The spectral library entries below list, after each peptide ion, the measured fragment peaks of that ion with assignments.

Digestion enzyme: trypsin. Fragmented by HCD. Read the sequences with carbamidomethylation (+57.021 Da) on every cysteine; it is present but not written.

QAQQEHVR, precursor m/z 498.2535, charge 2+
70.0661,27.1
72.0816,20.2 immonium V
72.5399,12.0
74.0608,15.5
77.1741,14.1
82.5256,13.0
84.0453,90.1 immonium E-H2O
84.0816,56.3
86.0973,100.0
99.0559,16.8
101.0715,61.1 a1
102.0556,67.3 immonium E
104.0531,26.0
110.0717,80.1 immonium H
116.1312,13.8
117.5307,11.6
129.0661,33.4
129.1025,93.4
130.0869,20.5
131.1197,12.7
133.0431,38.3
136.0757,12.5
146.8711,12.8
147.1128,36.6
148.6066,12.5
154.0980,28.5
155.0816,25.7
172.1080,26.4 a2
173.1277,14.6
175.1191,55.6 y1
179.6985,13.3
182.0924,33.8 b2-H2O
200.1031,20.4 b2
203.1205,32.2
244.1660,29.0
261.1569,29.0
274.1876,25.0 y2
307.0668,15.8
311.1355,21.0 b3-NH3
318.3956,16.3
343.1419,22.7
371.6427,14.3
381.6881,18.0
390.1959,17.5 y6-NH3^2
411.2466,28.7 y3
480.7359,15.8
489.2512,65.0 p-H2O^2
540.2910,15.7 y4
668.3499,45.8 y5
796.4079,22.4 y6
799.2558,15.9
Confidence: 0.99

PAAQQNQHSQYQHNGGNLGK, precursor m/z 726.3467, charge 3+
164.6631,11.5
168.7572,11.0
169.0973,100.0 b2
193.0587,12.1
193.8721,13.5
200.1022,15.0 internal AQ
200.2948,12.1
204.1348,42.3 y2
240.1354,50.7 b3
257.1607,16.6
317.2194,16.7 y3
368.1938,34.3 b4
537.2453,20.7 b10-NH3^2
545.3055,44.7 y6
620.9440,24.2
649.3021,19.4
659.3498,67.9 y7
670.3314,25.8
693.9966,29.1 y19^3
709.9857,25.1
715.3308,26.4
796.4055,62.6 y8
841.3894,29.6 y15^2
873.8800,34.2 b16^2
887.9075,22.5
896.9207,39.3 y16-NH3^2
1005.4767,53.9
1024.9769,23.2
1032.4874,32.8
1040.4896,43.4 y19^2
1041.4796,23.0
1087.5065,25.1
1302.6361,37.7 y12
1700.9323,28.1
2102.0442,25.2
Confidence: 0.99